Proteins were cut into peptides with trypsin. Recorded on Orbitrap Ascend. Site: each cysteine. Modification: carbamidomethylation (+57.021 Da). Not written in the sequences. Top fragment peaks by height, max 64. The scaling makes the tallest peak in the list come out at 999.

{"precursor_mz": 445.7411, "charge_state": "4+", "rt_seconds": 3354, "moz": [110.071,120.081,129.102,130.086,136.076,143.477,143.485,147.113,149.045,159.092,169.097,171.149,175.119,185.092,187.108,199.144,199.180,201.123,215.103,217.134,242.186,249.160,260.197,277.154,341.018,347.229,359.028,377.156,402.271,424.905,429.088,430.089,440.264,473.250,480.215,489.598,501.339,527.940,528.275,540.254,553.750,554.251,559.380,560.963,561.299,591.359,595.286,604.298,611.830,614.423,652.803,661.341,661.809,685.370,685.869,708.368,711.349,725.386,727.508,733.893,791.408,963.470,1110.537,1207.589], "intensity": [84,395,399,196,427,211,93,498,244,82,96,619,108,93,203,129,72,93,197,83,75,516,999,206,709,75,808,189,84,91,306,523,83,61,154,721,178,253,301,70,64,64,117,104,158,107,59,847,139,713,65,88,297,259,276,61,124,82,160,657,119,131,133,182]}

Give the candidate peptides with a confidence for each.
VVDPFTRKEWFDIK
Confidence in the match: 99%

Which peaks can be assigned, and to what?
immonium F at 120.081 | y1-H2O at 129.102 | y1-NH3 at 130.086 | y1 at 147.113 | immonium W at 159.092 | a2 at 171.149 | b2 at 199.144 | y2-H2O at 242.186 | y2 at 260.197 | y11³⁺ at 489.598 | y12³⁺ at 527.940 | b9-NH3²⁺ at 528.275 | y13³⁺ at 560.963 | y13³⁺ iso1 at 561.299 | y9²⁺ at 611.830 | y10²⁺ at 685.370 | y10²⁺ iso1 at 685.869 | y5 at 708.368 | y11-NH3²⁺ at 725.386 | y11²⁺ at 733.893 | y12²⁺ at 791.408